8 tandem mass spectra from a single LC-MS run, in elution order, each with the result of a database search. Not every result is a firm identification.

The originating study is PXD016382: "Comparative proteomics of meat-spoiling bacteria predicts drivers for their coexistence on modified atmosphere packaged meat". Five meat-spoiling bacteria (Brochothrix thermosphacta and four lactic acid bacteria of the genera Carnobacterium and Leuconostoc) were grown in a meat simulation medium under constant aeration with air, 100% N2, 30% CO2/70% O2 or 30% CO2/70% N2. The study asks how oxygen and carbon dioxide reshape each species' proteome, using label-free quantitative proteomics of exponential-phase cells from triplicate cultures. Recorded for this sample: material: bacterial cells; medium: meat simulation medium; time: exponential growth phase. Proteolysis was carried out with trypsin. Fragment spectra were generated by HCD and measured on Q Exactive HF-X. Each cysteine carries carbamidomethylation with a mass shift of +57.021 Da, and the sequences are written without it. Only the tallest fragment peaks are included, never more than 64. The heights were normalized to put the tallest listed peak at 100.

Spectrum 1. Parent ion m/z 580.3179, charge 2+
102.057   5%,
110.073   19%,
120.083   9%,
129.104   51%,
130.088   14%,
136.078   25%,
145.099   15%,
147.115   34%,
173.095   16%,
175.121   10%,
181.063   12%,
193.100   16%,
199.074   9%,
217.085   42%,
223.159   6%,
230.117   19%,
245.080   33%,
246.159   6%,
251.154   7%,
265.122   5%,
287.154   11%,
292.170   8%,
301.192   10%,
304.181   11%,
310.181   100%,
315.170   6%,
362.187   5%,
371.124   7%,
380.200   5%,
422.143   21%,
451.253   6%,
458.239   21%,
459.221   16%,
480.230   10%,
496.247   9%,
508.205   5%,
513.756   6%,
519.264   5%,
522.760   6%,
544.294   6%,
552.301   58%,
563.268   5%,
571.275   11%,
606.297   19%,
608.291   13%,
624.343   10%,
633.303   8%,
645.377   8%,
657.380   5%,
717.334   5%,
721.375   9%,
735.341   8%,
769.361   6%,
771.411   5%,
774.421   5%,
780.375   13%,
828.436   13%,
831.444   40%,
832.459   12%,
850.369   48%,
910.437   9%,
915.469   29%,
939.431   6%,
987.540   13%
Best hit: TAGVGENSAVVR
Chance of being right: 90%
Explained peaks:
102.057   5% imm. E,
110.073   19% unassigned,
120.083   9% unassigned,
129.104   51% unassigned,
130.088   14% unassigned,
136.078   25% unassigned,
145.099   15% a2,
147.115   34% unassigned,
173.095   16% b2,
175.121   10% y1,
181.063   12% unassigned,
193.100   16% unassigned,
199.074   9% unassigned,
217.085   42% unassigned,
223.159   6% unassigned,
230.117   19% b3,
245.080   33% unassigned,
246.159   6% unassigned,
251.154   7% unassigned,
265.122   5% unassigned,
287.154   11% unassigned,
292.170   8% unassigned,
301.192   10% unassigned,
304.181   11% unassigned,
310.181   100% unassigned,
315.170   6% unassigned,
362.187   5% unassigned,
371.124   7% unassigned,
380.200   5% unassigned,
422.143   21% unassigned,
451.253   6% unassigned,
458.239   21% unassigned,
459.221   16% unassigned,
480.230   10% unassigned,
496.247   9% unassigned,
508.205   5% unassigned,
513.756   6% unassigned,
519.264   5% unassigned,
522.760   6% unassigned,
544.294   6% unassigned,
552.301   58% unassigned,
563.268   5% unassigned,
571.275   11% unassigned,
606.297   19% unassigned,
608.291   13% unassigned,
624.343   10% unassigned,
633.303   8% unassigned,
645.377   8% y6,
657.380   5% unassigned,
717.334   5% unassigned,
721.375   9% unassigned,
735.341   8% unassigned,
769.361   6% b9-H2O,
771.411   5% unassigned,
774.421   5% y7,
780.375   13% unassigned,
828.436   13% unassigned,
831.444   40% y8,
832.459   12% unassigned,
850.369   48% unassigned,
910.437   9% unassigned,
915.469   29% unassigned,
939.431   6% unassigned,
987.540   13% y10

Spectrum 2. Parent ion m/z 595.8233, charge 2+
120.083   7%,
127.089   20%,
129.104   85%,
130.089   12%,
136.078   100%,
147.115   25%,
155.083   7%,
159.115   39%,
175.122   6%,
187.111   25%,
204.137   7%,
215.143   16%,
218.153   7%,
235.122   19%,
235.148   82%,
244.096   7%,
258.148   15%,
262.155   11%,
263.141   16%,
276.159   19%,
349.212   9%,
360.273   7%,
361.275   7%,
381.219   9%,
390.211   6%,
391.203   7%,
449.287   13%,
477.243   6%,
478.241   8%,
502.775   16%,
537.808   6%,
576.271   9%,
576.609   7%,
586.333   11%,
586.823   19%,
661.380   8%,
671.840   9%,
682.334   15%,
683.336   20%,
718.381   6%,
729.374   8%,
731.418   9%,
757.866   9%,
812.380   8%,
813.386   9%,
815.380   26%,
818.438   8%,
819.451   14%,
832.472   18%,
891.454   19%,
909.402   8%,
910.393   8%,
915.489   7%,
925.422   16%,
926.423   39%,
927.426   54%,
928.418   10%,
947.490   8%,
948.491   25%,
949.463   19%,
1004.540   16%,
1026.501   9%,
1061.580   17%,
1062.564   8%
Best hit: SVLSDKVAN[Deamidated]EK
Chance of being right: 45%
Explained peaks:
120.083   7% unassigned,
127.089   20% unassigned,
129.104   85% y1-H2O,
130.089   12% y1-NH3,
136.078   100% unassigned,
147.115   25% y1,
155.083   7% unassigned,
159.115   39% a2,
175.122   6% unassigned,
187.111   25% b2,
204.137   7% unassigned,
215.143   16% unassigned,
218.153   7% unassigned,
235.122   19% unassigned,
235.148   82% unassigned,
244.096   7% unassigned,
258.148   15% y2-H2O,
262.155   11% unassigned,
263.141   16% unassigned,
276.159   19% y2,
349.212   9% unassigned,
360.273   7% unassigned,
361.275   7% unassigned,
381.219   9% unassigned,
390.211   6% unassigned,
391.203   7% unassigned,
449.287   13% unassigned,
477.243   6% unassigned,
478.241   8% unassigned,
502.775   16% y9++,
537.808   6% unassigned,
576.271   9% unassigned,
576.609   7% unassigned,
586.333   11% unassigned,
586.823   19% p-H2O++,
661.380   8% unassigned,
671.840   9% unassigned,
682.334   15% unassigned,
683.336   20% unassigned,
718.381   6% unassigned,
729.374   8% unassigned,
731.418   9% unassigned,
757.866   9% unassigned,
812.380   8% unassigned,
813.386   9% unassigned,
815.380   26% unassigned,
818.438   8% unassigned,
819.451   14% unassigned,
832.472   18% unassigned,
891.454   19% y8,
909.402   8% unassigned,
910.393   8% unassigned,
915.489   7% b9,
925.422   16% unassigned,
926.423   39% unassigned,
927.426   54% unassigned,
928.418   10% unassigned,
947.490   8% unassigned,
948.491   25% unassigned,
949.463   19% unassigned,
1004.540   16% y9,
1026.501   9% unassigned,
1061.580   17% unassigned,
1062.564   8% unassigned

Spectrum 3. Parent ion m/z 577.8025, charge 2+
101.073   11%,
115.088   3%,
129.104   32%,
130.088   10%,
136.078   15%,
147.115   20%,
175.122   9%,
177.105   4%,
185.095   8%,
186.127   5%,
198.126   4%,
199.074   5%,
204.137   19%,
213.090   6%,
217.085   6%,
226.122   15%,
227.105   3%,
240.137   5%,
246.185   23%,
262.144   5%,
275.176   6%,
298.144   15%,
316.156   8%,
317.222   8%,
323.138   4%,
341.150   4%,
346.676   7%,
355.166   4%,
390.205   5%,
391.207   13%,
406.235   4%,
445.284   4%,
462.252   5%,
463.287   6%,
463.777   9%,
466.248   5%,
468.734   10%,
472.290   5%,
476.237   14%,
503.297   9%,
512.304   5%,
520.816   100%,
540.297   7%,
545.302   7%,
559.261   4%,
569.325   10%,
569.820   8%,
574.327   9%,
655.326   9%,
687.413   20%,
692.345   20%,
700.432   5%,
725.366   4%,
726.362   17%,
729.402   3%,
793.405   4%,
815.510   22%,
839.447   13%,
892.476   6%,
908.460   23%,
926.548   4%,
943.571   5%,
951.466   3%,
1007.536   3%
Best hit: DTVLAN[Deamidated]EHVR
Chance of being right: 90%
Explained peaks:
101.073   11% unassigned,
115.088   3% unassigned,
129.104   32% unassigned,
130.088   10% unassigned,
136.078   15% unassigned,
147.115   20% unassigned,
175.122   9% y1,
177.105   4% unassigned,
185.095   8% unassigned,
186.127   5% unassigned,
198.126   4% unassigned,
199.074   5% b2-H2O,
204.137   19% unassigned,
213.090   6% unassigned,
217.085   6% b2,
226.122   15% unassigned,
227.105   3% unassigned,
240.137   5% unassigned,
246.185   23% unassigned,
262.144   5% unassigned,
275.176   6% unassigned,
298.144   15% b3-H2O,
316.156   8% b3,
317.222   8% unassigned,
323.138   4% unassigned,
341.150   4% unassigned,
346.676   7% unassigned,
355.166   4% unassigned,
390.205   5% unassigned,
391.207   13% unassigned,
406.235   4% unassigned,
445.284   4% unassigned,
462.252   5% unassigned,
463.287   6% unassigned,
463.777   9% unassigned,
466.248   5% unassigned,
468.734   10% unassigned,
472.290   5% unassigned,
476.237   14% unassigned,
503.297   9% unassigned,
512.304   5% unassigned,
520.816   100% unassigned,
540.297   7% y4,
545.302   7% unassigned,
559.261   4% unassigned,
569.325   10% unassigned,
569.820   8% unassigned,
574.327   9% unassigned,
655.326   9% y5,
687.413   20% unassigned,
692.345   20% unassigned,
700.432   5% unassigned,
725.366   4% unassigned,
726.362   17% y6,
729.402   3% unassigned,
793.405   4% unassigned,
815.510   22% unassigned,
839.447   13% y7,
892.476   6% unassigned,
908.460   23% unassigned,
926.548   4% unassigned,
943.571   5% unassigned,
951.466   3% unassigned,
1007.536   3% unassigned

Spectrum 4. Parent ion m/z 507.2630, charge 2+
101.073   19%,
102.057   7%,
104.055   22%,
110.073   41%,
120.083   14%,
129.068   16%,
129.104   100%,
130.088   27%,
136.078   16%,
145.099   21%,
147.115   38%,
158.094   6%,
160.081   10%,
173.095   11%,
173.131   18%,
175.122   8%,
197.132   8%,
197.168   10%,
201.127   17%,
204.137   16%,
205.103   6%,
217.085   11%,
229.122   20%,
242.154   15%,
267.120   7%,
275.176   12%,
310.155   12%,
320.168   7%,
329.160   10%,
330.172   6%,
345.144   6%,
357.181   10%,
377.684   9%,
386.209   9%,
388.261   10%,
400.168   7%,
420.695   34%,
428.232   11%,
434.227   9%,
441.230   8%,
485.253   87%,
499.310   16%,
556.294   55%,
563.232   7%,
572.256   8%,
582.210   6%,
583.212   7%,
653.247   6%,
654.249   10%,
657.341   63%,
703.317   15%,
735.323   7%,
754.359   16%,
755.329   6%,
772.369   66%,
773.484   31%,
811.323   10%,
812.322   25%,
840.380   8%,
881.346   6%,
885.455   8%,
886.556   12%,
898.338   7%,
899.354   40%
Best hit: GALDTAGVD[Dehydrated]GR
Chance of being right: 85%
Explained peaks:
101.073   19% a2,
102.057   7% unassigned,
104.055   22% unassigned,
110.073   41% unassigned,
120.083   14% unassigned,
129.068   16% b2,
129.104   100% unassigned,
130.088   27% unassigned,
136.078   16% unassigned,
145.099   21% unassigned,
147.115   38% unassigned,
158.094   6% y1-NH3,
160.081   10% unassigned,
173.095   11% unassigned,
173.131   18% unassigned,
175.122   8% y1,
197.132   8% unassigned,
197.168   10% unassigned,
201.127   17% unassigned,
204.137   16% unassigned,
205.103   6% unassigned,
217.085   11% unassigned,
229.122   20% unassigned,
242.154   15% b3,
267.120   7% unassigned,
275.176   12% unassigned,
310.155   12% unassigned,
320.168   7% y7-H2O++,
329.160   10% y3,
330.172   6% LDT internal,
345.144   6% DTAG internal,
357.181   10% b4,
377.684   9% y8-H2O++,
386.209   9% unassigned,
388.261   10% unassigned,
400.168   7% unassigned,
420.695   34% unassigned,
428.232   11% y4,
434.227   9% y9-H2O++,
441.230   8% unassigned,
485.253   87% y5,
499.310   16% unassigned,
556.294   55% y6,
563.232   7% unassigned,
572.256   8% unassigned,
582.210   6% unassigned,
583.212   7% unassigned,
653.247   6% unassigned,
654.249   10% unassigned,
657.341   63% y7,
703.317   15% unassigned,
735.323   7% unassigned,
754.359   16% y8-H2O,
755.329   6% unassigned,
772.369   66% y8,
773.484   31% unassigned,
811.323   10% unassigned,
812.322   25% unassigned,
840.380   8% unassigned,
881.346   6% unassigned,
885.455   8% y9,
886.556   12% unassigned,
898.338   7% unassigned,
899.354   40% unassigned

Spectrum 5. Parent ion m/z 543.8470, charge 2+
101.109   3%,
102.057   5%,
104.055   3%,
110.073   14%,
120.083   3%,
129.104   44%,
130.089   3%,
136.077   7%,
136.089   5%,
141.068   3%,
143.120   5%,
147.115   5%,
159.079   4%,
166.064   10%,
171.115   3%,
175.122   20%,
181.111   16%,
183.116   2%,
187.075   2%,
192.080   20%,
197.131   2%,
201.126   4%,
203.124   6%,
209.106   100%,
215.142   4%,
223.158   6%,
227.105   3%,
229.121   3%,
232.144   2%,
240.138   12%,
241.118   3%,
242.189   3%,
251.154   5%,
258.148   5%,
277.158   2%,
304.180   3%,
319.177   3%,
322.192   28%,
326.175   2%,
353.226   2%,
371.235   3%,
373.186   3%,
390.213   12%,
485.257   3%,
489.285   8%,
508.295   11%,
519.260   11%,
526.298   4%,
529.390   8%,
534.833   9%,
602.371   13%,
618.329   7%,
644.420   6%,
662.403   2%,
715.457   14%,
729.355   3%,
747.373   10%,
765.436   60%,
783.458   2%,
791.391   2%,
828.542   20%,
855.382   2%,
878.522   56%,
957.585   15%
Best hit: KEIADILKR at M+1
Chance of being right: 95%
Explained peaks:
101.109   3% a1,
102.057   5% imm. E,
104.055   3% unassigned,
110.073   14% unassigned,
120.083   3% unassigned,
129.104   44% unassigned,
130.089   3% unassigned,
136.077   7% unassigned,
136.089   5% unassigned,
141.068   3% unassigned,
143.120   5% unassigned,
147.115   5% unassigned,
159.079   4% unassigned,
166.064   10% unassigned,
171.115   3% unassigned,
175.122   20% y1,
181.111   16% unassigned,
183.116   2% unassigned,
187.075   2% unassigned,
192.080   20% unassigned,
197.131   2% unassigned,
201.126   4% unassigned,
203.124   6% unassigned,
209.106   100% unassigned,
215.142   4% unassigned,
223.158   6% unassigned,
227.105   3% unassigned,
229.121   3% unassigned,
232.144   2% unassigned,
240.138   12% b2-H2O,
241.118   3% b2-NH3,
242.189   3% unassigned,
251.154   5% unassigned,
258.148   5% b2,
277.158   2% unassigned,
304.180   3% unassigned,
319.177   3% unassigned,
322.192   28% unassigned,
326.175   2% unassigned,
353.226   2% b3-H2O,
371.235   3% b3,
373.186   3% unassigned,
390.213   12% unassigned,
485.257   3% unassigned,
489.285   8% unassigned,
508.295   11% unassigned,
519.260   11% unassigned,
526.298   4% unassigned,
529.390   8% y4,
534.833   9% p-NH3++,
602.371   13% unassigned,
618.329   7% unassigned,
644.420   6% y5,
662.403   2% unassigned,
715.457   14% y6,
729.355   3% unassigned,
747.373   10% unassigned,
765.436   60% unassigned,
783.458   2% unassigned,
791.391   2% unassigned,
828.542   20% y7,
855.382   2% unassigned,
878.522   56% unassigned,
957.585   15% y8

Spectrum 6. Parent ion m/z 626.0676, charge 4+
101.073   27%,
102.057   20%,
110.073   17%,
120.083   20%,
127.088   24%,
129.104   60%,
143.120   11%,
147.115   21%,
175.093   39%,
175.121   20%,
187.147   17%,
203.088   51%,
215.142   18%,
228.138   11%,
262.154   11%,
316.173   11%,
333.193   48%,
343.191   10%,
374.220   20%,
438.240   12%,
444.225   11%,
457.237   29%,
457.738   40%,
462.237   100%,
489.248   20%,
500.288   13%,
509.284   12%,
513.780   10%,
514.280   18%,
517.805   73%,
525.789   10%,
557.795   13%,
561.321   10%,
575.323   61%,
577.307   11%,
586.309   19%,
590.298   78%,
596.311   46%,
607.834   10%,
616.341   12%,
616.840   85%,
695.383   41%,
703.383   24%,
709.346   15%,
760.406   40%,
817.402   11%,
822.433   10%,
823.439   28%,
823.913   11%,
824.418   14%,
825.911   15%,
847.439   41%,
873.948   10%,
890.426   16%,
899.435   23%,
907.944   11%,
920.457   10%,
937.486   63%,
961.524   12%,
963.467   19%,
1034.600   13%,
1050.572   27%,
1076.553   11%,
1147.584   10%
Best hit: LTFIHTQQTEHASSSEQLEASR at M+1
Chance of being right: 90%
Explained peaks:
101.073   27% imm. Q,
102.057   20% imm. E,
110.073   17% imm. H,
120.083   20% imm. F,
127.088   24% unassigned,
129.104   60% unassigned,
143.120   11% unassigned,
147.115   21% unassigned,
175.093   39% unassigned,
175.121   20% y1,
187.147   17% a2,
203.088   51% unassigned,
215.142   18% b2,
228.138   11% unassigned,
262.154   11% y2,
316.173   11% unassigned,
333.193   48% y3,
343.191   10% y6-H2O++,
374.220   20% unassigned,
438.240   12% unassigned,
444.225   11% y4-H2O,
457.237   29% unassigned,
457.738   40% unassigned,
462.237   100% y4,
489.248   20% unassigned,
500.288   13% unassigned,
509.284   12% unassigned,
513.780   10% unassigned,
514.280   18% unassigned,
517.805   73% unassigned,
525.789   10% unassigned,
557.795   13% unassigned,
561.321   10% unassigned,
575.323   61% y5,
577.307   11% unassigned,
586.309   19% unassigned,
590.298   78% unassigned,
596.311   46% unassigned,
607.834   10% unassigned,
616.341   12% unassigned,
616.840   85% unassigned,
695.383   41% unassigned,
703.383   24% y6,
709.346   15% unassigned,
760.406   40% unassigned,
817.402   11% unassigned,
822.433   10% unassigned,
823.439   28% unassigned,
823.913   11% unassigned,
824.418   14% unassigned,
825.911   15% b15-H2O++,
847.439   41% unassigned,
873.948   10% unassigned,
890.426   16% b16-H2O++,
899.435   23% b16++,
907.944   11% unassigned,
920.457   10% unassigned,
937.486   63% unassigned,
961.524   12% unassigned,
963.467   19% b17++,
1034.600   13% unassigned,
1050.572   27% unassigned,
1076.553   11% unassigned,
1147.584   10% unassigned

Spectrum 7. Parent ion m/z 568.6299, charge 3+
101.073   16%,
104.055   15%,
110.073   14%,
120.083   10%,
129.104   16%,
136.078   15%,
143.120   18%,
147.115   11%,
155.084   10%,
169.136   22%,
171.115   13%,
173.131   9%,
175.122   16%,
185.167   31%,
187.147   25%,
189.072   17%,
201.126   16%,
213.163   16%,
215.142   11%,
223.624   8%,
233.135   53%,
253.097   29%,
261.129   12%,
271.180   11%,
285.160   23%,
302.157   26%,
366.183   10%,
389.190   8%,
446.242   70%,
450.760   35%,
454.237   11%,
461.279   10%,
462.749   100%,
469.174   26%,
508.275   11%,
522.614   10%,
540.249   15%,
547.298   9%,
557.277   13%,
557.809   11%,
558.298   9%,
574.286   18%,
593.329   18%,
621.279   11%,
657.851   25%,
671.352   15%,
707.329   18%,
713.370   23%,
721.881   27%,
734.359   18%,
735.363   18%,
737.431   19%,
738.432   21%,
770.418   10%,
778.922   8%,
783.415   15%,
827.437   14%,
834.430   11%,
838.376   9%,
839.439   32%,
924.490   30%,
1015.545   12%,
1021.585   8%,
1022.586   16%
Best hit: M[Oxidation]LQEAVDGLIDNGRR at M+1
Chance of being right: 99%
Explained peaks:
101.073   16% imm. Q,
104.055   15% imm. M,
110.073   14% unassigned,
120.083   10% unassigned,
129.104   16% unassigned,
136.078   15% unassigned,
143.120   18% unassigned,
147.115   11% unassigned,
155.084   10% unassigned,
169.136   22% unassigned,
171.115   13% unassigned,
173.131   9% unassigned,
175.122   16% y1,
185.167   31% unassigned,
187.147   25% unassigned,
189.072   17% unassigned,
201.126   16% unassigned,
213.163   16% unassigned,
215.142   11% unassigned,
223.624   8% unassigned,
233.135   53% a2,
253.097   29% unassigned,
261.129   12% b2,
271.180   11% unassigned,
285.160   23% unassigned,
302.157   26% unassigned,
366.183   10% unassigned,
389.190   8% b3,
446.242   70% unassigned,
450.760   35% y8++,
454.237   11% b4-CH4SO,
461.279   10% unassigned,
462.749   100% unassigned,
469.174   26% unassigned,
508.275   11% y9++,
522.614   10% unassigned,
540.249   15% unassigned,
547.298   9% unassigned,
557.277   13% unassigned,
557.809   11% y10++,
558.298   9% unassigned,
574.286   18% unassigned,
593.329   18% y11++,
621.279   11% unassigned,
657.851   25% y12++,
671.352   15% unassigned,
707.329   18% unassigned,
713.370   23% unassigned,
721.881   27% y13++,
734.359   18% unassigned,
735.363   18% unassigned,
737.431   19% unassigned,
738.432   21% unassigned,
770.418   10% unassigned,
778.922   8% unassigned,
783.415   15% unassigned,
827.437   14% unassigned,
834.430   11% unassigned,
838.376   9% unassigned,
839.439   32% unassigned,
924.490   30% unassigned,
1015.545   12% y9,
1021.585   8% unassigned,
1022.586   16% unassigned

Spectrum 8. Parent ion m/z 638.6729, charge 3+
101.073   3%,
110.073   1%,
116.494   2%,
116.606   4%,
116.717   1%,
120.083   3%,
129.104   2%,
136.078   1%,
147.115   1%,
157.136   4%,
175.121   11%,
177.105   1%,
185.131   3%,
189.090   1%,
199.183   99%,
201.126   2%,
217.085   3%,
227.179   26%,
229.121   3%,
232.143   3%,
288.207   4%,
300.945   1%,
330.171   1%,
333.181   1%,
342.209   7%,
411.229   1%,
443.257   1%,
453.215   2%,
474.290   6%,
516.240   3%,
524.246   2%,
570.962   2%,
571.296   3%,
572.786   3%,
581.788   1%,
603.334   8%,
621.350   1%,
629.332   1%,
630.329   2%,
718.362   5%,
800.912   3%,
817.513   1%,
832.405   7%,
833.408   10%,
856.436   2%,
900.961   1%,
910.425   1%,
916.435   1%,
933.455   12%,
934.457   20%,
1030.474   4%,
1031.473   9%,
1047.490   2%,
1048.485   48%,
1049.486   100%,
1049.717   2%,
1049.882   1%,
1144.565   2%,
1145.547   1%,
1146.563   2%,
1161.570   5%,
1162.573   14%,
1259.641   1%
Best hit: LAQGANVLVHEATFEADK at M+1
Chance of being right: 85%
Explained peaks:
101.073   3% imm. Q,
110.073   1% imm. H,
116.494   2% unassigned,
116.606   4% unassigned,
116.717   1% unassigned,
120.083   3% imm. F,
129.104   2% y1-H2O,
136.078   1% unassigned,
147.115   1% y1,
157.136   4% a2,
175.121   11% unassigned,
177.105   1% unassigned,
185.131   3% b2,
189.090   1% unassigned,
199.183   99% unassigned,
201.126   2% unassigned,
217.085   3% unassigned,
227.179   26% unassigned,
229.121   3% unassigned,
232.143   3% unassigned,
288.207   4% unassigned,
300.945   1% unassigned,
330.171   1% unassigned,
333.181   1% y3,
342.209   7% unassigned,
411.229   1% unassigned,
443.257   1% unassigned,
453.215   2% unassigned,
474.290   6% unassigned,
516.240   3% unassigned,
524.246   2% y9++,
570.962   2% unassigned,
571.296   3% unassigned,
572.786   3% unassigned,
581.788   1% unassigned,
603.334   8% unassigned,
621.350   1% unassigned,
629.332   1% unassigned,
630.329   2% y11++,
718.362   5% unassigned,
800.912   3% y15++,
817.513   1% unassigned,
832.405   7% unassigned,
833.408   10% unassigned,
856.436   2% y16-NH3++,
900.961   1% unassigned,
910.425   1% y8,
916.435   1% unassigned,
933.455   12% unassigned,
934.457   20% unassigned,
1030.474   4% y9-NH3,
1031.473   9% y9-NH3 isotope,
1047.490   2% y9,
1048.485   48% y9 isotope,
1049.486   100% unassigned,
1049.717   2% unassigned,
1049.882   1% unassigned,
1144.565   2% unassigned,
1145.547   1% unassigned,
1146.563   2% y10,
1161.570   5% unassigned,
1162.573   14% unassigned,
1259.641   1% y11